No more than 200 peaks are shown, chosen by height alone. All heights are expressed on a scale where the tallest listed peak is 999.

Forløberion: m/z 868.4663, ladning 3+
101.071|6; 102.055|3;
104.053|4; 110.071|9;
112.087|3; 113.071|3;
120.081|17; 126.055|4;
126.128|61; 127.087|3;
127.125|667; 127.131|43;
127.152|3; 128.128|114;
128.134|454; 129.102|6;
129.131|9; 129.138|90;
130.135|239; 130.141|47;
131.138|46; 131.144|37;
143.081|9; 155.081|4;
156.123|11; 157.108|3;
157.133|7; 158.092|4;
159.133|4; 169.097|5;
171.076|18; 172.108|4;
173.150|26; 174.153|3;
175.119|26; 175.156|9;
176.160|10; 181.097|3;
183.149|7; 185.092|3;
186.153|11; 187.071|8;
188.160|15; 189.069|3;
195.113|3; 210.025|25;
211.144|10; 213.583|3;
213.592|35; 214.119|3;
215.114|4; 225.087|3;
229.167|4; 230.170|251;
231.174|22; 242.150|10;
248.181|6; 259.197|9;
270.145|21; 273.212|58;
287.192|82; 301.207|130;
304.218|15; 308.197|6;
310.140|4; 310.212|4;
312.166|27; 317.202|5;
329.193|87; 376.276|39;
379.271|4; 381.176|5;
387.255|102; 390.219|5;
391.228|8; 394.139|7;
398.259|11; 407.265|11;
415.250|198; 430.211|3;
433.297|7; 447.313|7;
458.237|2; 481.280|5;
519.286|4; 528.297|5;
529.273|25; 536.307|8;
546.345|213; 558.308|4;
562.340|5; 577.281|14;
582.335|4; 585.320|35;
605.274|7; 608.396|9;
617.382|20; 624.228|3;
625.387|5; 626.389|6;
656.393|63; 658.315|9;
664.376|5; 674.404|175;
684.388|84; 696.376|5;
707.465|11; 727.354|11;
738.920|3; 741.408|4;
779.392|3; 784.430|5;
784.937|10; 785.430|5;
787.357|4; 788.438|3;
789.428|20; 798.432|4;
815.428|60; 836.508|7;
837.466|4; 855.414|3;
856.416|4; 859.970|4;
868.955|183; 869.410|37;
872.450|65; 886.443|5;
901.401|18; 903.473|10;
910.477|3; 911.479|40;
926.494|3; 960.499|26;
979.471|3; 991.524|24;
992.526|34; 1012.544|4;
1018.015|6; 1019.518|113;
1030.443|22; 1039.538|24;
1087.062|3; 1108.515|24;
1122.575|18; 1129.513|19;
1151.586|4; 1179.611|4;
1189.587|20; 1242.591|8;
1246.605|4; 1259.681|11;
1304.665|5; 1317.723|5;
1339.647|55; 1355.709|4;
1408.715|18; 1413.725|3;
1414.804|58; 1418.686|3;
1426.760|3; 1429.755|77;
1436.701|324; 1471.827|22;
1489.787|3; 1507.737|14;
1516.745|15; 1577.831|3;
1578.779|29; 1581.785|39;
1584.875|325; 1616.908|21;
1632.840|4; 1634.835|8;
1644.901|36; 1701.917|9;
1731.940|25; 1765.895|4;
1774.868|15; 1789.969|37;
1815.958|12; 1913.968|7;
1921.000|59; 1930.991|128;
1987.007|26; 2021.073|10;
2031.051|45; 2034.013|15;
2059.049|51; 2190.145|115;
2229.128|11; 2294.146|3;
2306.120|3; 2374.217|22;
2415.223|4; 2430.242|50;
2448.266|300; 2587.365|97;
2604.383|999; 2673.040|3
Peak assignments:
376.276	y1 +K[TMT6plex]
433.297	y2 +G
546.345	y3 +P[Oxidation]
617.382	y4 +A
674.404	y5 +G
789.428	y6 +D
903.473	y7 +N
960.499	y8 +G
1414.804	y10 +PK[TMT6plex]
1471.827	y11 +G
1584.875	y12 +P[Oxidation]
1731.940	y13 +F
287.192	b1 +[TMT6plex]-G
415.250	b2 +Q
528.297	b3 +P[Oxidation]
585.320	b4 +G
684.388	b5 +V
815.428	b6 +M
872.450	b7 +G
1019.518	b8 +F
1189.587	b10 +P[Oxidation]G
1987.007	b16
329.193	y5-NH3^2
886.443	y7-NH3
784.430	y12-NH3^2
259.197	a1
387.255	a2
656.393	a5
991.524	a8
270.145	P[Oxidation]GV internal
605.274	P[Oxidation]GVMGF internal
625.387	P[Oxidation]GPK[TMT6plex] internal
741.408	PK[TMT6plex]GND internal
798.432	PK[TMT6plex]GNDG internal
101.071	imm Q
104.053	imm M
120.081	imm F
230.170	cleaved tag
126.128	reporter ion
127.125	reporter ion
127.131	reporter ion
128.128	reporter ion
128.134	reporter ion
129.131	reporter ion
129.138	reporter ion
130.135	reporter ion
130.141	reporter ion
131.138	reporter ion
131.144	reporter ion
231.174	cleaved tag isotope
Possible identities:
1. [TMT6plex]-GQP[Oxidation]GVMGFP[Oxidation]GPK[TMT6plex]GNDGAP[Oxidation]GK[TMT6plex], probability 0.75

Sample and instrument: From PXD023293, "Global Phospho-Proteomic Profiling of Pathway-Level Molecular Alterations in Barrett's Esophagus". Species sampled: Homo sapiens. Sample conditions: material: esophageal biopsy; multiplexed: Barrett's esophagus, paired adjacent normal and non-Barrett's control biopsies. Protease: trypsin. Measurements were performed with Q Exactive HF-X as the instrument. The software merged each recognised isotope cluster into one peak at charge 1.